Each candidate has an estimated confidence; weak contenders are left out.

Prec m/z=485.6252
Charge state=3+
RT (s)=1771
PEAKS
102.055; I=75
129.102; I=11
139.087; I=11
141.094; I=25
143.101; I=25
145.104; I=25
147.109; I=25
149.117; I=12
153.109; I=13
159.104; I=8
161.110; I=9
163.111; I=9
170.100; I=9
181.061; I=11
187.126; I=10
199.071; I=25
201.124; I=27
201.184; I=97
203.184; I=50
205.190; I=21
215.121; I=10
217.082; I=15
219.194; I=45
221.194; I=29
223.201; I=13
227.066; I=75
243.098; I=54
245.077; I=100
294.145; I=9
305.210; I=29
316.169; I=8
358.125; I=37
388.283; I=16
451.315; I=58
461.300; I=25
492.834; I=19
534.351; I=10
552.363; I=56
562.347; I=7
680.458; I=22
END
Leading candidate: (+42.01)-AEDIK(+304.21)TK(+304.21)
P(correct): 90%
Precursor mass error: -4.4 ppm
Bond coverage: 5 of 6
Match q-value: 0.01
Source protein: Cytochrome c oxidase subunit 6B1 (Cox6b1, A6JA04)
Measured neutral mass: 1453.854 Da
Stretches of unproven order: A1-E2
Matched peaks:
| m/z | ion |
|---|---|
| 102.055 | immonium E |
| 243.098 | b2 |
| 305.210 | cleaved tag |
| 358.125 | b3 |
| 451.315 | y1 |
| 492.834 | y3++ |
| 534.351 | y2-H2O |
| 552.363 | y2 |

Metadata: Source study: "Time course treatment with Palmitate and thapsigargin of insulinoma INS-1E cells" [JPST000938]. Sample species: Rattus rattus. Sample conditions: material: INS-1E insulinoma cells; strain: INS-1E. Digestion enzyme: trypsin. These are HCD spectra acquired on LTQ Orbitrap Velos.